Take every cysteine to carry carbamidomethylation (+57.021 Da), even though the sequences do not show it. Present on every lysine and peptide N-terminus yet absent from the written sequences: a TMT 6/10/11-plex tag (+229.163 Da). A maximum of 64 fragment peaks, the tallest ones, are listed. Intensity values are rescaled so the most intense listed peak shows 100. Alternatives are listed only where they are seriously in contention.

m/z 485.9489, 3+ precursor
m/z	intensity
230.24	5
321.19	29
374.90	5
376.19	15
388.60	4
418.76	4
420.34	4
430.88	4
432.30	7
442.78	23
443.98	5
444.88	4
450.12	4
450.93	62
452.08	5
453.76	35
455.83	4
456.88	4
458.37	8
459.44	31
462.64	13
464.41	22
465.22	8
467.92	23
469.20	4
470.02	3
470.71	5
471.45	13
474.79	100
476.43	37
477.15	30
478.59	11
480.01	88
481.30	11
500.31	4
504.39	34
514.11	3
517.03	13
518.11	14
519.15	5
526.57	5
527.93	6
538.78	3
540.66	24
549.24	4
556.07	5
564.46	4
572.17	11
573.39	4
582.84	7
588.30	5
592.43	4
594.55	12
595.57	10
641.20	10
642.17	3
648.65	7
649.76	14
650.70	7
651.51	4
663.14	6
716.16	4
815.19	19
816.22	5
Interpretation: DLKHEAER (60%)
Observed mass: 1454.825 Da
Fragment matches:
230.24	5	unknown
321.19	29	y5²⁺
374.90	5	unknown
376.19	15	unknown
388.60	4	unknown
418.76	4	unknown
420.34	4	unknown
430.88	4	unknown
432.30	7	unknown
442.78	23	unknown
443.98	5	unknown
444.88	4	unknown
450.12	4	unknown
450.93	62	unknown
452.08	5	unknown
453.76	35	unknown
455.83	4	unknown
456.88	4	unknown
458.37	8	b2
459.44	31	unknown
462.64	13	unknown
464.41	22	unknown
465.22	8	unknown
467.92	23	b4-H2O²⁺
469.20	4	unknown
470.02	3	unknown
470.71	5	unknown
471.45	13	unknown
474.79	100	unknown
476.43	37	unknown
477.15	30	b4²⁺
478.59	11	unknown
480.01	88	p-H2O³⁺
481.30	11	unknown
500.31	4	unknown
504.39	34	y4
514.11	3	unknown
517.03	13	unknown
518.11	14	unknown
519.15	5	unknown
526.57	5	unknown
527.93	6	unknown
538.78	3	unknown
540.66	24	unknown
549.24	4	unknown
556.07	5	unknown
564.46	4	unknown
572.17	11	unknown
573.39	4	unknown
582.84	7	unknown
588.30	5	unknown
592.43	4	unknown
594.55	12	unknown
595.57	10	unknown
641.20	10	y5 or b7²⁺
642.17	3	unknown
648.65	7	unknown
649.76	14	unknown
650.70	7	unknown
651.51	4	unknown
663.14	6	unknown
716.16	4	unknown
815.19	19	unknown
816.22	5	unknown

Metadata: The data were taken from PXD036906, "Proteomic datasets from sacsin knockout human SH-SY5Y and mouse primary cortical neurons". The sample was prepared from Mus musculus. Proteolysis: trypsin. The method of fragmentation was CID. Fragment m/z values are accurate only to about 0.5.